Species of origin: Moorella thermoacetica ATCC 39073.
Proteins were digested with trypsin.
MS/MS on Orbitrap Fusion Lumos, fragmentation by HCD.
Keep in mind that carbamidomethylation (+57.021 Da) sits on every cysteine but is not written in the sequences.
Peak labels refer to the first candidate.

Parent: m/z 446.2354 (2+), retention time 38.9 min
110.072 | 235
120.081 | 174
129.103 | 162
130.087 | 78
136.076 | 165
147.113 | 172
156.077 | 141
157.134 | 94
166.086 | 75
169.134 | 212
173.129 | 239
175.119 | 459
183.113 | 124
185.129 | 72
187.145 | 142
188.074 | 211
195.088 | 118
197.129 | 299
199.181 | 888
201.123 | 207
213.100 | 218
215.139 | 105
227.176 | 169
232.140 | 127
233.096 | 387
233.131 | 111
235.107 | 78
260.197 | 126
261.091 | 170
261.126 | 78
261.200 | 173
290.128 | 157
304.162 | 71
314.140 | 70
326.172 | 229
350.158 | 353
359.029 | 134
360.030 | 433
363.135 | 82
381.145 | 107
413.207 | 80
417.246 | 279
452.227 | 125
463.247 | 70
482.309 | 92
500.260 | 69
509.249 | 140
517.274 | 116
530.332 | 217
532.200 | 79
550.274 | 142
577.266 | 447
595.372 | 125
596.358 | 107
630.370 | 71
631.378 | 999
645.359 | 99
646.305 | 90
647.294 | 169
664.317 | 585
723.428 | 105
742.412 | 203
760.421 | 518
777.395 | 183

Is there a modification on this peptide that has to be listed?
The answer is no.

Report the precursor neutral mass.
890.456 Da. Working: subtract the proton mass 1.00728 from the m/z, then multiply by 2.

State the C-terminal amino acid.
Residue: arginine (R).

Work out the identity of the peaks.
m/z 175.119: y1+ +R
m/z 304.162: y2+ +E
m/z 417.246: y3+ +L
m/z 530.332: y4+ +L
m/z 631.378: y5+ +T
m/z 760.421: y6+ +E
m/z 261.091: b2+ +ME
m/z 742.412: y6-H2O+
m/z 233.096: a2+

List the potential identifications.
METLLER - firm

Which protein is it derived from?
Global transcriptional regulator CodY (codY, Q2RJP4), residues 3 to 9; it is shared, with other genes numbering 1.

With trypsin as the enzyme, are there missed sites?
No missed cleavages.

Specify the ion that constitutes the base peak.
m/z: 631.378 | Ion: y5+ | Description: the last 5 residues (TLLER), charge 1+